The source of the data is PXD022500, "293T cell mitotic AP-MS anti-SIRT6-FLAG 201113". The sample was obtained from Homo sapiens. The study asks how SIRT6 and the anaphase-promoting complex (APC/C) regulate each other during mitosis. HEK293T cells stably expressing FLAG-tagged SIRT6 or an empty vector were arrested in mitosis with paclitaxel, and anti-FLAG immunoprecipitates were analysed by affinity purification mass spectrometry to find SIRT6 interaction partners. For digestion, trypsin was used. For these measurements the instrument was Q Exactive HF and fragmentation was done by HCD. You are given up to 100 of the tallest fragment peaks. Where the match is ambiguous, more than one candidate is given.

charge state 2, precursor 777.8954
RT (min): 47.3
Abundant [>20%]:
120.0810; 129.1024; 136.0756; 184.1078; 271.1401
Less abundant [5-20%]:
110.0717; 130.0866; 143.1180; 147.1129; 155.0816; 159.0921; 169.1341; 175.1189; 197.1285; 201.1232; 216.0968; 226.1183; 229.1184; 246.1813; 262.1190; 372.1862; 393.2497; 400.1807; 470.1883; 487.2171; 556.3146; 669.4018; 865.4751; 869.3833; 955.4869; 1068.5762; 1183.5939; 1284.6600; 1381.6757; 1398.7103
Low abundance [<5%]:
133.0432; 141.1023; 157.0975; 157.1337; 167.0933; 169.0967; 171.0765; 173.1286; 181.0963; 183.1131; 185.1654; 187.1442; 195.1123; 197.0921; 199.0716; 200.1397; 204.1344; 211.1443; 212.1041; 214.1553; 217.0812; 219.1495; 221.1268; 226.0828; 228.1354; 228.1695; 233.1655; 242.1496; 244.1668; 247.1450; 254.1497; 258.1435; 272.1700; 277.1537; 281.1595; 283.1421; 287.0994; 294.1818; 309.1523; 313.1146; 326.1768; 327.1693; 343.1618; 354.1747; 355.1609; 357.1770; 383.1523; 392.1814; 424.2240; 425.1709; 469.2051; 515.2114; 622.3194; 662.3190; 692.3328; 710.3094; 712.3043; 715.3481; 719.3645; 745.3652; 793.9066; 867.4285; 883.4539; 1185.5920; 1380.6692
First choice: (+57.02)-VNTDLGNDLYFVK
Match confidence: 0.85
Elemental formula: C70H107N17O23
Matched intensity: 65%
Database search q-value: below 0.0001
From protein: RNA polymerase-associated protein LEO1 (LEO1, Q8WVC0)
Protein positions: 365-377
Order not shown by the fragments: G6-D8
Matched peaks: 120.0810 [Imm-F], 129.1024 [a1+], 130.0866 [y1-NH3+], 136.0756 [Imm-Y], 147.1129 [y1+], 157.0975 [b1+], 199.0716 [int(TD-H2O)], 201.1232 [int(DL-CO)], 216.0968 [int(NT)], 217.0812 [int(TD)], 219.1495 [int(FV-CO)], 228.1695 [y2-H2O+], 229.1184 [int(DL)], 246.1813 [y2+], 247.1450 [int(FV)], 271.1401 [b2+], 277.1537 [int(LY)], 287.0994 [int(GND)], 343.1618 [int(NDL)], 354.1747 [b3-H2O+], 355.1609 [b3-NH3+], 372.1862 [b3+], 392.1814 [int(DLY)], 393.2497 [y3+], 400.1807 [int(DLGN)], 424.2240 [int(LYF)], 469.2051 [b4-H2O+], 470.1883 [b4-NH3+], 487.2171 [b4+], 556.3146 [y4+], 669.4018 [y5+], 955.4869 [y8+], 1068.5762 [y9+], 1183.5939 [y10+], 1284.6600 [y11+], 1380.6692 [y12-H2O+], 1381.6757 [y12-NH3+], 1398.7103 [y12+]